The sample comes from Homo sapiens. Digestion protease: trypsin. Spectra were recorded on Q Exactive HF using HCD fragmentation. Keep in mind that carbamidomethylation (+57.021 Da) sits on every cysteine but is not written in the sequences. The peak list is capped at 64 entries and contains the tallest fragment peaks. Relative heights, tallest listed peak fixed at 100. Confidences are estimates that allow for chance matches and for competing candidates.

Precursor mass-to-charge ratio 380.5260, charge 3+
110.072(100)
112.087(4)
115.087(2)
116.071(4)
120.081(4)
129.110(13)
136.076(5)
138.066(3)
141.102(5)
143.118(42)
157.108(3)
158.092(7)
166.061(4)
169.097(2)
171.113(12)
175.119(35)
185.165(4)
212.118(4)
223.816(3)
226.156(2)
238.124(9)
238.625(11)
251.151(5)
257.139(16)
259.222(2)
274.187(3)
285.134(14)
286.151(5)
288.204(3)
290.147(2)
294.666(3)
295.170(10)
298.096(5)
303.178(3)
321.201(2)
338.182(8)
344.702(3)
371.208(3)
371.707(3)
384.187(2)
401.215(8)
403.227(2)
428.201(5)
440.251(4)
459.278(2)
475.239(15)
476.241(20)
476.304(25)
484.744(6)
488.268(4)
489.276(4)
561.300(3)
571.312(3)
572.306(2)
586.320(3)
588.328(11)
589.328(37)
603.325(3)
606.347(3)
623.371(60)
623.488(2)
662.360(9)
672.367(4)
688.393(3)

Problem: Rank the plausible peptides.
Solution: AVCHTAVPER [very likely, 95%]

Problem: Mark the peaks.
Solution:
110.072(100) imm. H
112.087(4) imm. R-17
115.087(2) unassigned
116.071(4) unassigned
120.081(4) unassigned
129.110(13) unassigned
136.076(5) unassigned
138.066(3) unassigned
141.102(5) unassigned
143.118(42) a2
157.108(3) y1-18
158.092(7) y1-17
166.061(4) unassigned
169.097(2) unassigned
171.113(12) b2
175.119(35) y1
185.165(4) unassigned
212.118(4) unassigned
223.816(3) unassigned
226.156(2) unassigned
238.124(9) unassigned
238.625(11) unassigned
251.151(5) unassigned
257.139(16) unassigned
259.222(2) unassigned
274.187(3) unassigned
285.134(14) unassigned
286.151(5) y2-18
288.204(3) unassigned
290.147(2) unassigned
294.666(3) unassigned
295.170(10) unassigned
298.096(5) unassigned
303.178(3) unassigned
321.201(2) unassigned
338.182(8) unassigned
344.702(3) unassigned
371.208(3) unassigned
371.707(3) unassigned
384.187(2) y3-17
401.215(8) y3
403.227(2) unassigned
428.201(5) unassigned
440.251(4) unassigned
459.278(2) unassigned
475.239(15) unassigned
476.241(20) unassigned
476.304(25) unassigned
484.744(6) unassigned
488.268(4) unassigned
489.276(4) unassigned
561.300(3) unassigned
571.312(3) unassigned
572.306(2) unassigned
586.320(3) unassigned
588.328(11) unassigned
589.328(37) unassigned
603.325(3) unassigned
606.347(3) unassigned
623.371(60) unassigned
623.488(2) unassigned
662.360(9) unassigned
672.367(4) y6
688.393(3) unassigned